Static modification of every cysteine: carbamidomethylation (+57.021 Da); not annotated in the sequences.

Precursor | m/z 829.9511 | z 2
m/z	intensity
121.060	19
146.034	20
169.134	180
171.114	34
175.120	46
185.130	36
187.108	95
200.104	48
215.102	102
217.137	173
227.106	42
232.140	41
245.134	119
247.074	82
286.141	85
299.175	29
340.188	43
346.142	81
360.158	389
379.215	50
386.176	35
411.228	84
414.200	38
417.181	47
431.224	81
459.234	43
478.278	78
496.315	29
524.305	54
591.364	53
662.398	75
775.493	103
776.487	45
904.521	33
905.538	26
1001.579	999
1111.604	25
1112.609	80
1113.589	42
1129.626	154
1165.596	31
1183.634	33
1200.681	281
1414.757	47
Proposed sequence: LMDVAQPELAIVFGR
Conf.: 0.99
Modifications: none | Chemical formula: C75H123N19O21S | Precursor error: +0.9 ppm | Cleavages seen: 13 of 14 | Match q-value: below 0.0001 | Protein: DEAD-box ATP-dependent RNA helicase CshA (cshA, P0A4D7) | Residues: 233-247 | Order not shown by the fragments: L1-M2
Peaks accounted for:
- 171.11: internal VA
- 175.12: y1
- 185.13: internal LA
- 187.11: internal DV-CO
- 200.10: internal AQ
- 215.10: internal DV
- 217.14: a2
- 232.14: y2
- 245.13: b2
- 247.07: internal MD
- 286.14: internal DVA
- 340.19: internal PEL
- 346.14: internal MDV
- 360.16: b3
- 379.22: y3
- 414.20: internal DVAQ
- 417.18: internal MDVA
- 459.23: b4
- 478.28: y4
- 524.31: internal PELAI
- 591.36: y5
- 662.40: y6
- 775.49: y7
- 904.52: y8
- 1001.58: y9
- 1111.60: y10-H2O
- 1112.61: y10-NH3
- 1129.63: y10
- 1183.63: y11-NH3
- 1200.68: y11
- 1414.76: y13

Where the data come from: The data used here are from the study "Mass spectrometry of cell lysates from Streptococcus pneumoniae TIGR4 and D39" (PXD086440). The study covers Streptococcus pneumoniae TIGR4 and Streptococcus pneumoniae D39. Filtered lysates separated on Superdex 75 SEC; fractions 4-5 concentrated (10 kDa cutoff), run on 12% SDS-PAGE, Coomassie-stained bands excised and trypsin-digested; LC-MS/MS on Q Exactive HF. The sample: strain: D39; genotype: wild type; material: cell lysate; extract: size-exclusion fractions 4-5, >10 kDa, SDS-PAGE band. Proteins were proteolysed with trypsin. Source instrument: Q Exactive HF.